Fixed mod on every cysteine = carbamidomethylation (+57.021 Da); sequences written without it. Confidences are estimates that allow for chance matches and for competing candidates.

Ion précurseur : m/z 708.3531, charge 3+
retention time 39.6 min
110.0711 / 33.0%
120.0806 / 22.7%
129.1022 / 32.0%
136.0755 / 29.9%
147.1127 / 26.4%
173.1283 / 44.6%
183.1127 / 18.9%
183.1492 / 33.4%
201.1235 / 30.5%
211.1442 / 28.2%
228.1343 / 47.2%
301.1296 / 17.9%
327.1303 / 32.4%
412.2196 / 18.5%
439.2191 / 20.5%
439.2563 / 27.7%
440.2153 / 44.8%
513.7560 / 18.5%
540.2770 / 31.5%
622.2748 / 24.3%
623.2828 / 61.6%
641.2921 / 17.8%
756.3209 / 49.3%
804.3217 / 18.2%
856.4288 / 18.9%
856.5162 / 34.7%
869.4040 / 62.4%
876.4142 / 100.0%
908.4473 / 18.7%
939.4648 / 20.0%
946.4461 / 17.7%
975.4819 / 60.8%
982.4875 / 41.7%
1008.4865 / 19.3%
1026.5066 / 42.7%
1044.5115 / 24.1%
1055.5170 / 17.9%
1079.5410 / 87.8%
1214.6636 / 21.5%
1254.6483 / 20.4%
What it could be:
1) LNVYHTQTSPLIDW(ox)YEK - 90%
Formula: C98H143N23O30
Theoretical neutral mass: 2122.0371 Da
Bond coverage: 9 of 16
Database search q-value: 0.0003
From protein: Adenylate kinase (adk, A0A0H5B5V6)
Location: 147-163
Organism: Prevotella intermedia
Neutral mass: 2122.037 Da
Assigned peaks:
110.0711 / 33.0% (imm H)
120.0806 / 22.7% (n/a)
129.1022 / 32.0% (y1-H2O)
136.0755 / 29.9% (imm Y)
147.1127 / 26.4% (y1)
173.1283 / 44.6% (n/a)
183.1127 / 18.9% (n/a)
183.1492 / 33.4% (int PL-CO)
201.1235 / 30.5% (n/a)
211.1442 / 28.2% (int PL)
228.1343 / 47.2% (b2)
301.1296 / 17.9% (int YH)
327.1303 / 32.4% (n/a)
412.2196 / 18.5% (n/a)
439.2191 / 20.5% (y3)
439.2563 / 27.7% (int PLID)
440.2153 / 44.8% (n/a)
513.7560 / 18.5% (b9-H2O^2)
540.2770 / 31.5% (y8^2)
622.2748 / 24.3% (n/a)
623.2828 / 61.6% (y4-H2O)
641.2921 / 17.8% (y4)
756.3209 / 49.3% (y5)
804.3217 / 18.2% (n/a)
856.4288 / 18.9% (b7)
856.5162 / 34.7% (n/a)
869.4040 / 62.4% (y6)
876.4142 / 100.0% (n/a)
908.4473 / 18.7% (n/a)
939.4648 / 20.0% (b8-H2O)
946.4461 / 17.7% (n/a)
975.4819 / 60.8% (n/a)
982.4875 / 41.7% (y7)
1008.4865 / 19.3% (n/a)
1026.5066 / 42.7% (b9-H2O)
1044.5115 / 24.1% (b9)
1055.5170 / 17.9% (n/a)
1079.5410 / 87.8% (y8)
1214.6636 / 21.5% (n/a)
1254.6483 / 20.4% (b11)

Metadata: This one is from Prevotella intermedia ATCC 25611 = DSM 20706. Sample details: strain: ATCC 25611. Proteolytic enzyme: trypsin. Instrument used: Orbitrap Fusion Lumos. Fragmentation used: HCD.